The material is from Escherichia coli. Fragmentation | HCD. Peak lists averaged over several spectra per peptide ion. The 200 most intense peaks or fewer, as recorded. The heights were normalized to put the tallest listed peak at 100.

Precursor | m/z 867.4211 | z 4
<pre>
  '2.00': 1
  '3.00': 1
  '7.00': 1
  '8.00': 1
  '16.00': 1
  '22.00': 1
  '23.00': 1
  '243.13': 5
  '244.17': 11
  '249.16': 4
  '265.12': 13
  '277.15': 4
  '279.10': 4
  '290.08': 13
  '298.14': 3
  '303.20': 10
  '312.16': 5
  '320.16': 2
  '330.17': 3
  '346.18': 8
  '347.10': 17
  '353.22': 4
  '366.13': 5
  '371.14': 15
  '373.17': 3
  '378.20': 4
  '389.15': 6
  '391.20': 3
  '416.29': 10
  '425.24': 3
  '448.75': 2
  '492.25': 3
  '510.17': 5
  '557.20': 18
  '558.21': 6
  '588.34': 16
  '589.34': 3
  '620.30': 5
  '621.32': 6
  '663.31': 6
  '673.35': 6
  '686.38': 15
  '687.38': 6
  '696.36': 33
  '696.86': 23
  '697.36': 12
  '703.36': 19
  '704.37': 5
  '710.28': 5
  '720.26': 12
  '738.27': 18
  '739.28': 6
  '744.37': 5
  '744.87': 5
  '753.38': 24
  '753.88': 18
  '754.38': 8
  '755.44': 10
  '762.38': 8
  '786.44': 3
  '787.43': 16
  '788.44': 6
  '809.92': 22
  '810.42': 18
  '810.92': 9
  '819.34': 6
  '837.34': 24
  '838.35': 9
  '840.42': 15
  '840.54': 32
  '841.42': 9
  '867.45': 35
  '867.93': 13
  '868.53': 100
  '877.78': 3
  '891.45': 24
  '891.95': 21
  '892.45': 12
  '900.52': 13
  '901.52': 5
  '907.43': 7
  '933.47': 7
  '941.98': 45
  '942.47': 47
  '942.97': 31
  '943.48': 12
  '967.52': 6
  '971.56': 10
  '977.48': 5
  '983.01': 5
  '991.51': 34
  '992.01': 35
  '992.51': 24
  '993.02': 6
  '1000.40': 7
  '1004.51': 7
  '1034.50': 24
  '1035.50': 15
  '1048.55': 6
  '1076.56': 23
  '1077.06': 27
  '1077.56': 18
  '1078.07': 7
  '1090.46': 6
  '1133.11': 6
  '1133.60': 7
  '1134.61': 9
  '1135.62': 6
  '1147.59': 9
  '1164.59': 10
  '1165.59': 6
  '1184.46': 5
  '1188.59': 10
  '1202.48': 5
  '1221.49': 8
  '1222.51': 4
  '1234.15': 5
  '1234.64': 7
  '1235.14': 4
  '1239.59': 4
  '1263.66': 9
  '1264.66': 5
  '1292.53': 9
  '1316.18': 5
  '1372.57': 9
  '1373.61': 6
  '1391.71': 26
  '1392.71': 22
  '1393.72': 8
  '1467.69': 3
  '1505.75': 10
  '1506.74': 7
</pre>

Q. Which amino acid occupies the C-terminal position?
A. Lysine (K).

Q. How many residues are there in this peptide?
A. 31 residues long.

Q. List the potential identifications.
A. EVC[Carbamidomethyl]EGYVYN[Deamidated]SIGIVTYLNPFIGHHN[Deamidated]GDIVGK
Posterior probability: 0.99

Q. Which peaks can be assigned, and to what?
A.
- YL-CO internal, 249.16
- TY internal, 265.12
- YL internal, 277.15
- YN[Deamidated] internal, 279.10
- C[Carbamidomethyl]E internal, 290.08
- y(3), 303.20
- GYV internal, 320.16
- C[Carbamidomethyl]EG internal, 347.10
- YN[Deamidated]S internal, 366.13
- b(3)-H2O, 371.14
- N[Deamidated]SIG internal, 373.17
- TYL internal, 378.20
- b(3), 389.15
- YLN internal, 391.20
- y(4), 416.29
- TYLN internal, 492.25
- C[Carbamidomethyl]EGY internal, 510.17
- b(5)-H2O, 557.20
- b(5)-H2O iso1, 558.21
- y(6), 588.34
- y(6) iso1, 589.34
- y(13)^2, 696.36
- y(13)^2 iso1, 696.86
- y(13)^2 iso2, 697.36
- y(7), 703.36
- y(7) iso1, 704.37
- a(6), 710.28
- b(6)-H2O, 720.26
- b(6), 738.27
- b(6) iso1, 739.28
- y(14)-H2O^2, 744.37
- y(14)-H2O^2 iso1, 744.87
- y(14)^2, 753.38
- y(14)^2 iso1, 753.88
- y(14)^2 iso2, 754.38
- y(15)^2, 809.92
- y(15)^2 iso1, 810.42
- y(15)^2 iso2, 810.92
- b(7)-H2O, 819.34
- b(7), 837.34
- b(7) iso1, 838.35
- y(8), 840.42
- y(8) iso1, 841.42
- y(16)^2, 891.45
- y(16)^2 iso1, 891.95
- y(16)^2 iso2, 892.45
- y(17)-NH3^2, 933.47
- y(17)^2, 941.98
- y(17)^2 iso1, 942.47
- y(17)^2 iso2, 942.97
- y(17)^2 iso3, 943.48
- y(9), 977.48
- y(18)-NH3^2, 983.01
- y(18)^2, 991.51
- y(18)^2 iso1, 992.01
- y(18)^2 iso2, 992.51
- y(18)^2 iso3, 993.02
- b(8), 1000.40
- y(10), 1034.50
- y(10) iso1, 1035.50
- y(20)^2, 1076.56
- y(20)^2 iso1, 1077.06
- y(20)^2 iso2, 1077.56
- y(20)^2 iso3, 1078.07
- y(21)^2, 1133.11
- y(21)^2 iso1, 1133.60
- y(11), 1147.59
- b(10)-H2O, 1184.46
- y(23)^2, 1234.15
- y(23)^2 iso1, 1234.64
- y(23)^2 iso2, 1235.14
- b(12), 1372.57
- y(13), 1391.71
- y(13) iso1, 1392.71
- y(13) iso2, 1393.72
- y(14), 1505.75
- y(14) iso1, 1506.74

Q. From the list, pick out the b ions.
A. b3, b6, b7, b8 and b12.

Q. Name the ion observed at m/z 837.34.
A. m/z 837.34 is assigned as b(7), that is, the first 7 residues (EVCEGYV), charge 1+.

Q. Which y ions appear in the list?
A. y3, y4, y6, y7, y8, y9, y10, y11, y13, y14, y15, y16, y17, y18, y20, y21 and y23.

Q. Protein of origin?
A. Aspartate ammonia-lyase (aspA, P0AC38), residues 399 to 429.